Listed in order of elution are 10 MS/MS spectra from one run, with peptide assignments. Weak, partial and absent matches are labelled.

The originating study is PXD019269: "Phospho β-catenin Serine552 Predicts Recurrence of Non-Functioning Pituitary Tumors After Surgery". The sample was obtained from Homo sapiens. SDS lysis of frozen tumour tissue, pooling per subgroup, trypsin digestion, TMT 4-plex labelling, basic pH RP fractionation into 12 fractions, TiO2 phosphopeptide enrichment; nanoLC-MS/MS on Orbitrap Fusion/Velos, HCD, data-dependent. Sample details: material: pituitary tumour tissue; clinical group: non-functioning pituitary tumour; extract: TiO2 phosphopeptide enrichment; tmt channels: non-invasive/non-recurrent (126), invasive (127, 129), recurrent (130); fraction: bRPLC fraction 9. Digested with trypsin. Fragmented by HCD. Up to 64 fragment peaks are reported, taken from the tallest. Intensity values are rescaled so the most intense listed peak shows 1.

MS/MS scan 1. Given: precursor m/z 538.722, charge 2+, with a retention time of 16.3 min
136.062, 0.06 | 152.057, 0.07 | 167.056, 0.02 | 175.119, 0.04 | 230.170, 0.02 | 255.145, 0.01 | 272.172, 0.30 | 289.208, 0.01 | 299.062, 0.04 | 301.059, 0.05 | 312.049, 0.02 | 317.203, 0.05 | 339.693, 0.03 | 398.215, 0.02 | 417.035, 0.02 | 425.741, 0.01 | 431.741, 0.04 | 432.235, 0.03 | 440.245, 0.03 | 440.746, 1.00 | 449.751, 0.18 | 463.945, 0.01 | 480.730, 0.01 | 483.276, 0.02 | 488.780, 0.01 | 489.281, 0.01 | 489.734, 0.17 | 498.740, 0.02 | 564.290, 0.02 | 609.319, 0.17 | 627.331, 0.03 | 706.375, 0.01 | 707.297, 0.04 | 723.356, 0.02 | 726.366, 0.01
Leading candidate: [+229.1629]-SPS[+79.9663]GS[+79.9663]PR, 90%; or [+229.1629]-S[+79.9663]PSGS[+79.9663]PR, 10%
Too few site-determining ions to place the modification firmly.
PTMs: a TMT 6/10/11-plex tag on the N-terminus, phosphorylation on S3 and phosphorylation on S5
Elemental formula: C35[13C]4H68N11[15N]O19P2
Calculated monoisotopic mass: 1075.4303 Da
Backbone bonds with an ion: 3 of 6
Ion assignments under the best match: 175.119: y1, 230.170: tag ion, 255.145: y2-NH3, 272.172: y2, 289.208: a1, 317.203: b1, 398.215: y4-H3PO4, 483.276: b3-H3PO4, 489.734: parent-H3PO4++, 707.297: b5-H3PO4

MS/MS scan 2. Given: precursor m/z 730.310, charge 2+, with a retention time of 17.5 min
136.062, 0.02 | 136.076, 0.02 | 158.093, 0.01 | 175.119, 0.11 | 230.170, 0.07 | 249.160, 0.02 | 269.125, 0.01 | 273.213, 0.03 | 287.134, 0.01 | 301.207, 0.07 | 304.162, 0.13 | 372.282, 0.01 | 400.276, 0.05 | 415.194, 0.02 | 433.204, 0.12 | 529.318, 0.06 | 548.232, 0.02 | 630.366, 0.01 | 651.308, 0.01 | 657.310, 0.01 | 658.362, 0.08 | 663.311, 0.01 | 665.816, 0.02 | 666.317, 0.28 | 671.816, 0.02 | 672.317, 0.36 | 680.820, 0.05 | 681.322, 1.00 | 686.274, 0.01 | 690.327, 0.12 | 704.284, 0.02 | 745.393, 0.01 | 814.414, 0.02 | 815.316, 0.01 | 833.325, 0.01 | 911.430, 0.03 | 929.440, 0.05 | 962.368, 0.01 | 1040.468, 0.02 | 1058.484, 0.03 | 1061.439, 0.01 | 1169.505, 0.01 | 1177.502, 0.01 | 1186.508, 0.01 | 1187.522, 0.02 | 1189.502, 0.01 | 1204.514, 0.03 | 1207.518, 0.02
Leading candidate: [+229.1629]-AVEESS[+79.9663]DEER, 95%
PTMs: a TMT 6/10/11-plex tag on the N-terminus and phosphorylation on S6
Elemental formula: C52[13C]4H92N14[15N]O28P
Calculated monoisotopic mass: 1458.6078 Da
Backbone bonds with an ion: 9 of 9
Ion assignments: 158.093: y1-NH3, 175.119: y1, 230.170: tag ion, 273.213: a1, 287.134: y2-NH3, 301.207: b1, 304.162: y2, 372.282: a2, 400.276: b2, 415.194: y3-H2O, 433.204: y3, 529.318: b3, 548.232: y4, 630.366: a4, 658.362: b4, 681.322: parent-H3PO4++, 704.284: y6-H3PO4, 745.393: b5, 814.414: b6-H3PO4, 833.325: y7-H3PO4, 929.440: b7-H3PO4, 962.368: y8-H3PO4, 1058.484: b8-H3PO4, 1061.439: y9-H3PO4, 1187.522: b9-H3PO4

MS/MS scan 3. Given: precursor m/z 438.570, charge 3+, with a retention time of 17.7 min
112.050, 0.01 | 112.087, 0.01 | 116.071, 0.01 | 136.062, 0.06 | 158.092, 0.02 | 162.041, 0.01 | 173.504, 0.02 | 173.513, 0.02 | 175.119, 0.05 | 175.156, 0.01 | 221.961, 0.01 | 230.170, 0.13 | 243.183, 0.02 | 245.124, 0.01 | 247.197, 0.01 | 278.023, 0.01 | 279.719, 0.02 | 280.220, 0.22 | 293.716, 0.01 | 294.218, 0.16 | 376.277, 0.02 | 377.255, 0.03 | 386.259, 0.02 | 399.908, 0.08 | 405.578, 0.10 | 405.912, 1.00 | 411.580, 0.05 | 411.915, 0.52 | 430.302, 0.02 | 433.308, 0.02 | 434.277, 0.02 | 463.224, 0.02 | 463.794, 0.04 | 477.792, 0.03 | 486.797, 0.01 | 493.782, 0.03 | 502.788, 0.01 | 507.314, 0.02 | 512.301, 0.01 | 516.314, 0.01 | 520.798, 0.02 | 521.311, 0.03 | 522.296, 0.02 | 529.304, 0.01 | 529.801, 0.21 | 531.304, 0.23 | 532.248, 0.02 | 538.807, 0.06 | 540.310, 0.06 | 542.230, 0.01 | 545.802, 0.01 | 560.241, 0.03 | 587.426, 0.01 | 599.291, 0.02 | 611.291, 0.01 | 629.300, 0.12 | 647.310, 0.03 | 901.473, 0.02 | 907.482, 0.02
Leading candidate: [+229.1629]-K[+229.1629]PS[+79.9663]GGSSR, 95%
PTMs: a TMT 6/10/11-plex tag on the N-terminus, a TMT 6/10/11-plex tag on K1 and phosphorylation on S3
Elemental formula: C46[13C]8H95N14[15N]2O19P
Calculated monoisotopic mass: 1312.6906 Da
Backbone bonds with an ion: 3 of 7
Ion assignments: 112.087: immonium R-NH3, 158.092: y1-NH3, 175.119: y1, 230.170: tag ion, 245.124: y2-NH3, 294.218: b1++, 377.255: b3-H3PO4++, 405.912: parent-H3PO4+++, 434.277: b5-H3PO4++, 463.224: y5, 477.792: b6-H3PO4++, 521.311: b7-H3PO4++, 532.248: y6-H3PO4, 587.426: b1, 629.300: y7-H3PO4

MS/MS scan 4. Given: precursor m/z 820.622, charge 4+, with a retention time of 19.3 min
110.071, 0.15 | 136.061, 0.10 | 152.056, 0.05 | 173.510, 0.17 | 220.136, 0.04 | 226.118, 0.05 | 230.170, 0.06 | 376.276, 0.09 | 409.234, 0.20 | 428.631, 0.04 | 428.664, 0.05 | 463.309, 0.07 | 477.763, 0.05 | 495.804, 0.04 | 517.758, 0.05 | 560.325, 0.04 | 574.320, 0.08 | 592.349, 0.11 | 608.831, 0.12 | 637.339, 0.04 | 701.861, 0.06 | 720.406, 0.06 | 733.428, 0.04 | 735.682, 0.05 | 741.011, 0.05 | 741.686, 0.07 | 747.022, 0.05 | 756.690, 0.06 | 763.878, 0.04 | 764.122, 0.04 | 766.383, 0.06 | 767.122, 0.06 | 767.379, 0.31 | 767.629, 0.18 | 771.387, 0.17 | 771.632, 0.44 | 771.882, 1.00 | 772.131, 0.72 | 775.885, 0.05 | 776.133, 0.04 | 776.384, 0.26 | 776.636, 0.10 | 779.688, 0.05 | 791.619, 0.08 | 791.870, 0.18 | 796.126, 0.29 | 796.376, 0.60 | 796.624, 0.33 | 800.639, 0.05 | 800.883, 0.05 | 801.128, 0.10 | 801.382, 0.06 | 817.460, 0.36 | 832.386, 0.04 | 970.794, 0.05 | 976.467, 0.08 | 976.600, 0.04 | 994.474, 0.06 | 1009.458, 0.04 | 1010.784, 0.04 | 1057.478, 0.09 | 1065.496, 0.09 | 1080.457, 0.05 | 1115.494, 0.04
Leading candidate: [+229.1629]-EK[+229.1629]SSQES[+79.9663]GEETGS[+79.9663]QENHPQESK[+229.1629], 45%; or [+229.1629]-EK[+229.1629]SSQES[+79.9663]GEET[+79.9663]GSQENHPQESK[+229.1629], 20%; or [+229.1629]-EK[+229.1629]SS[+79.9663]QESGEETGS[+79.9663]QENHPQESK[+229.1629], 10%; or [+229.1629]-EK[+229.1629]S[+79.9663]SQESGEETGS[+79.9663]QENHPQESK[+229.1629], 10%
Too few site-determining ions to place the modification firmly.
Ion assignments under the best match: 110.071: immonium H, 230.170: tag ion, 376.276: y1, 409.234: y5++, 463.309: y2, 477.763: y6++, 574.320: b6++, 592.349: y3, 608.831: b7-H3PO4++, 637.339: b8-H3PO4++, 701.861: b9-H3PO4++, 720.406: y4, 766.383: b10-H3PO4++, 796.126: parent-H3PO4++++, 796.376: parent-H3PO4++++ 13C, 796.624: parent-H3PO4++++ 13C2, 817.460: y5, 1057.478: b15-H3PO4++

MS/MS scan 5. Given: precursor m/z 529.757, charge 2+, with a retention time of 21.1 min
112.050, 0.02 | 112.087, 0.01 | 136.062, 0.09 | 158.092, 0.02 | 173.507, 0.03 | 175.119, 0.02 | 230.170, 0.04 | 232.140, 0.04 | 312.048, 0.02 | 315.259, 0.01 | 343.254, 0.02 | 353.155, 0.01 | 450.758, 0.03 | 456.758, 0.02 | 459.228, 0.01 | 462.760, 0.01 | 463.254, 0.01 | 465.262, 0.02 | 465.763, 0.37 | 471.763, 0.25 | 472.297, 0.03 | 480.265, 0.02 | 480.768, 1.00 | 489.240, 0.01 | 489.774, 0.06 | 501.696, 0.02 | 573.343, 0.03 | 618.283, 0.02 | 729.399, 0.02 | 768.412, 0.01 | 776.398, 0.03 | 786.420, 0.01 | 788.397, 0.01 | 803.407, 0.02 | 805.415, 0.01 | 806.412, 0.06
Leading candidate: [+229.1629]-LETSS[+79.9663]GR, 65%; or [+229.1629]-LETS[+79.9663]SGR, 30%
Too few site-determining ions to place the modification firmly.
Ion assignments under the best match: 112.087: immonium R-NH3, 158.092: y1-NH3, 175.119: y1, 230.170: tag ion, 232.140: y2, 315.259: a1, 343.254: b1, 472.297: b2, 480.768: parent-H3PO4++, 489.240: y5-H3PO4, 573.343: b3, 618.283: y6-H3PO4, 729.399: b5-H3PO4, 786.420: b6-H3PO4

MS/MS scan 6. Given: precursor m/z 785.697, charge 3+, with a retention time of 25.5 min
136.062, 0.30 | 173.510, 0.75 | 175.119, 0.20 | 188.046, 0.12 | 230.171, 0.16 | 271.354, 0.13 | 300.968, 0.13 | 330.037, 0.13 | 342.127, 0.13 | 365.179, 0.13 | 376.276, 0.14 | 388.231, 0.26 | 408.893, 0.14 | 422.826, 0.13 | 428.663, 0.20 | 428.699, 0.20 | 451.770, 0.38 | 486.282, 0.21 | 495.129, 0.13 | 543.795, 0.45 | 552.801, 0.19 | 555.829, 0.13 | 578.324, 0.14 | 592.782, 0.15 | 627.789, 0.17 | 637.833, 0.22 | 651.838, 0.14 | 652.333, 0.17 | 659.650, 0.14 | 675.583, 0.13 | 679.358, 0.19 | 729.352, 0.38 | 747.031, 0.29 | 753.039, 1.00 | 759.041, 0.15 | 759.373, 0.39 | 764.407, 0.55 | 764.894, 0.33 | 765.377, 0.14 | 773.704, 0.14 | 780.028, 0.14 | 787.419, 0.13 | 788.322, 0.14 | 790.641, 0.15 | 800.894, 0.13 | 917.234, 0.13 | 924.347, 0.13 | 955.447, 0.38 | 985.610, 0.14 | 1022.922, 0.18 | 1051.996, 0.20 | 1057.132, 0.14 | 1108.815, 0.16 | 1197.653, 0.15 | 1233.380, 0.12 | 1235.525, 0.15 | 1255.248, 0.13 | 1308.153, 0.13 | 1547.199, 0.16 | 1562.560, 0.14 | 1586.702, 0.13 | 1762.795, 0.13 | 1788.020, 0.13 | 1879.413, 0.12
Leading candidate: [+229.1629]-K[+229.1629]AEDS[+79.9663]DSEPEPEDNVR, 90%
PTMs: a TMT 6/10/11-plex tag on the N-terminus, a TMT 6/10/11-plex tag on K1 and phosphorylation on S5
Elemental formula: C88[13C]8H154N23[15N]2O41P
Calculated monoisotopic mass: 2354.0681 Da
Backbone bonds with an ion: 6 of 15
Ion assignments: 175.119: y1, 230.171: tag ion, 342.127: int(PED), 365.179: y6++, 388.231: y3, 451.770: b4++, 486.282: b5-H3PO4++, 543.795: b6-H3PO4++, 592.782: b6++, 627.789: b7-NH3++, 651.838: b8-H3PO4++, 729.352: y6, 753.039: parent-H3PO4+++, 955.447: y8

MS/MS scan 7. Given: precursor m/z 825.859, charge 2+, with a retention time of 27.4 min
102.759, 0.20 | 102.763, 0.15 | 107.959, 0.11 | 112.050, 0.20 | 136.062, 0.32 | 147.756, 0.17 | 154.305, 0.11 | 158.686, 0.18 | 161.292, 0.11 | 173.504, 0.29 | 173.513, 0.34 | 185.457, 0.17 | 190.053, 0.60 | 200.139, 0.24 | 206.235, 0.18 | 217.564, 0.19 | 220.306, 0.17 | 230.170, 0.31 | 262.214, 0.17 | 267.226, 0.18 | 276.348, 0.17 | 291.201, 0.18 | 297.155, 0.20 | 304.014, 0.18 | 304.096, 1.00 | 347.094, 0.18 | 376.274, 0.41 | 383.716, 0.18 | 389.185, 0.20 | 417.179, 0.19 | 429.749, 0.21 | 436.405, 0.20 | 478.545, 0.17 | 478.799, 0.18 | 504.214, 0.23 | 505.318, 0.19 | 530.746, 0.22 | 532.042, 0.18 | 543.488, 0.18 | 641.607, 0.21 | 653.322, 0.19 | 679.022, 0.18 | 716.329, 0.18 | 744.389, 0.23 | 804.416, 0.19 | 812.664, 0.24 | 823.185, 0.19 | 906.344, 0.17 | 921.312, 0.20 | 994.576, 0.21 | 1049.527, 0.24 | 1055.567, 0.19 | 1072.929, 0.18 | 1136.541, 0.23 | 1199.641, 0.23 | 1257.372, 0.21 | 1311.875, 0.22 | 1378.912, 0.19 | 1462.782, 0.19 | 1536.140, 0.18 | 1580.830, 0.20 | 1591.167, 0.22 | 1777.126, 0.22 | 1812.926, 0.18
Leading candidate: [+42.0106]-M[+15.9949]NLSSASS[+79.9663]TEEK[+229.1629], 50%; or [+42.0106]-M[+15.9949]NLSSASST[+79.9663]EEK[+229.1629], 25%; or [+42.0106]-M[+15.9949]NLSSAS[+79.9663]STEEK[+229.1629], 15%
Too few site-determining ions to place the modification firmly.
Ion assignments under the best match: 190.053: b1, 230.170: tag ion, 304.096: b2, 376.274: y1, 389.185: a3, 417.179: b3, 504.214: b4, 505.318: y2, 530.746: y7++, 804.416: y5-H3PO4, 1049.527: y8-H3PO4

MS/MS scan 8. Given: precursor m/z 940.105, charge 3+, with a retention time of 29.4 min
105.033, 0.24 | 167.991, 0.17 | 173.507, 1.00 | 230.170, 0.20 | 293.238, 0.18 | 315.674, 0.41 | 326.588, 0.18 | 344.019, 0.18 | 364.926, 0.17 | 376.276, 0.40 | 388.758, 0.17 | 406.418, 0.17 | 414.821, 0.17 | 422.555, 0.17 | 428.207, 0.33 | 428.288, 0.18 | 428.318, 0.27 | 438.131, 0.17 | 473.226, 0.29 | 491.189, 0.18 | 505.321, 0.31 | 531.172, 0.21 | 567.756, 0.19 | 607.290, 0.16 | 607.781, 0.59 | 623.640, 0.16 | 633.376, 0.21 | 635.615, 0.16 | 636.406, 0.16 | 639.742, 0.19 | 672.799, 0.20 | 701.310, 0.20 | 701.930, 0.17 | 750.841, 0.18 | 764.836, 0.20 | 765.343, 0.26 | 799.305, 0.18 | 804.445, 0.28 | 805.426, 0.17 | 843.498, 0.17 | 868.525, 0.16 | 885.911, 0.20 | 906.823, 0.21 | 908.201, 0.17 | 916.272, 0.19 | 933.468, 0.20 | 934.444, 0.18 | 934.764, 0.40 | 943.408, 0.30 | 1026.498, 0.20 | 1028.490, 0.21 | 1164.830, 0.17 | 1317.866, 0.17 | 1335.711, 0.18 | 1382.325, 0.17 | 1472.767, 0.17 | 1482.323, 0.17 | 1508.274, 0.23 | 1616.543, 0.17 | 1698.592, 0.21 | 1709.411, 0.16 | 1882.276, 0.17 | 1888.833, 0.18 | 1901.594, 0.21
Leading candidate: [+229.1629]-REDEGEPGDEGQLEDEGNQEK[+229.1629], 99%
PTMs: a TMT 6/10/11-plex tag on the N-terminus and a TMT 6/10/11-plex tag on K21
Elemental formula: C108[13C]8H182N30[15N]2O49
Calculated monoisotopic mass: 2817.2942 Da
Backbone bonds with an ion: 10 of 20
Ion assignments: 230.170: tag ion, 315.674: b3++, 376.276: y1, 473.226: b6++, 505.321: y2, 607.781: b9++, 633.376: y3, 764.836: b12++, 765.343: b12++ 13C, 804.445: y5, 885.911: b14++, 933.468: y6, 934.444: parent-NH3+++, 943.408: b15++

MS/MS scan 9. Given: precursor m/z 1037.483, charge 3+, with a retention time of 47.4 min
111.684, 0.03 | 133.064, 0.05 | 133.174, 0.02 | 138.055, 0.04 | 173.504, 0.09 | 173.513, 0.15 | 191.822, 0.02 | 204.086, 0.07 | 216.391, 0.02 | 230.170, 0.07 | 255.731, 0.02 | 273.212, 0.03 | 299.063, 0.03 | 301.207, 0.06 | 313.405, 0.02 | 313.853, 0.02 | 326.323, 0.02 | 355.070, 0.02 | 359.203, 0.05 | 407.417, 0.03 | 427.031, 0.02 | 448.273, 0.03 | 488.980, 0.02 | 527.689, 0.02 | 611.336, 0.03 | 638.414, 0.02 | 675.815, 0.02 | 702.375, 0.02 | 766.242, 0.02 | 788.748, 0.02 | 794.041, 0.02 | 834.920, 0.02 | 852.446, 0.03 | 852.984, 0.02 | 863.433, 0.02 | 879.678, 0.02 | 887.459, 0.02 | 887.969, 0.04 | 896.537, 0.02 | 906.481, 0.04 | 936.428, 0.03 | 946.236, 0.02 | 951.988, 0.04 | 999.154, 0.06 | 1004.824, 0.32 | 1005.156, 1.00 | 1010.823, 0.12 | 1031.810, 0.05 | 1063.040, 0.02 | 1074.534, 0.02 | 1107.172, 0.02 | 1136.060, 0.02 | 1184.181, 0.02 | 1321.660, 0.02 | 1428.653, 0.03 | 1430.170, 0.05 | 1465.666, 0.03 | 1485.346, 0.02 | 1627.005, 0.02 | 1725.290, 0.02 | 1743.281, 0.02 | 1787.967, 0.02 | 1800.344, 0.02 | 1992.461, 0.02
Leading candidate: [+229.1629]-AFYGS[+79.9663]EEDEAK[+229.1629]GAGSEETAAAAAPSR, 40%; or [+229.1629]-AFY[+79.9663]GSEEDEAK[+229.1629]GAGSEETAAAAAPSR, 10%
Too few site-determining ions to place the modification firmly.
Ion assignments under the best match: 230.170: tag ion, 273.212: a1, 301.207: b1, 359.203: y3, 448.273: b2, 611.336: b3, 887.459: y17++, 951.988: y18++, 1004.824: parent-H3PO4+++, 1005.156: parent-H3PO4+++ 13C, 1031.810: parent-NH3+++

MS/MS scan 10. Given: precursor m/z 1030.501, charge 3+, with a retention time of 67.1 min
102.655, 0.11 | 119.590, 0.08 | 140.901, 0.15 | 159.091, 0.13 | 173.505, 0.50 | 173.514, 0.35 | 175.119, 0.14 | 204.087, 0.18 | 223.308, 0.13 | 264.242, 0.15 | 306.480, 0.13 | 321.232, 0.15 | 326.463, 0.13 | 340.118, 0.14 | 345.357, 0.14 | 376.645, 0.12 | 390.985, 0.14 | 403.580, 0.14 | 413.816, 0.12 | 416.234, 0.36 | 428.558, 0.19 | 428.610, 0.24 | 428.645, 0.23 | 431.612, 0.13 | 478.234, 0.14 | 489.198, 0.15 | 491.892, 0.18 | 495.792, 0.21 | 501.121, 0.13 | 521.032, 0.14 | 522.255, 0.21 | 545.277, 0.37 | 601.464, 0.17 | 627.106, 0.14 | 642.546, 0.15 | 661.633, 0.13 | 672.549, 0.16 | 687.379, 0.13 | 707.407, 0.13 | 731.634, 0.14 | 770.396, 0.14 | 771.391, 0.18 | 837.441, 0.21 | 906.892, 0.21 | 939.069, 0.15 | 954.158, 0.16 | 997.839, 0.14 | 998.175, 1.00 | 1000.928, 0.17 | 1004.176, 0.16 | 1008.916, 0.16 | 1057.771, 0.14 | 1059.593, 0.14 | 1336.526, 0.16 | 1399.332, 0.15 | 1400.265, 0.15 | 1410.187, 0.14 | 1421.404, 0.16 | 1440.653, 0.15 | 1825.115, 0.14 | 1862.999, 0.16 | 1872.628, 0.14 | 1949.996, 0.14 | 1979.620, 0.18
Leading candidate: [+229.1629]-ADEPQWSLYPSDSQVS[+79.9663]EEVK[+229.1629]TR, 45%; or [+229.1629]-ADEPQWSLYPSDSQVSEEVK[+229.1629]T[+79.9663]R, 40%
Too few site-determining ions to place the modification firmly.
Ion assignments under the best match: 159.091: immonium W, 175.119: y1, 416.234: b2, 495.792: y6++, 545.277: b3, 687.379: y10-H3PO4++, 770.396: b5, 997.839: parent-H3PO4+++, 1059.593: y7-H3PO4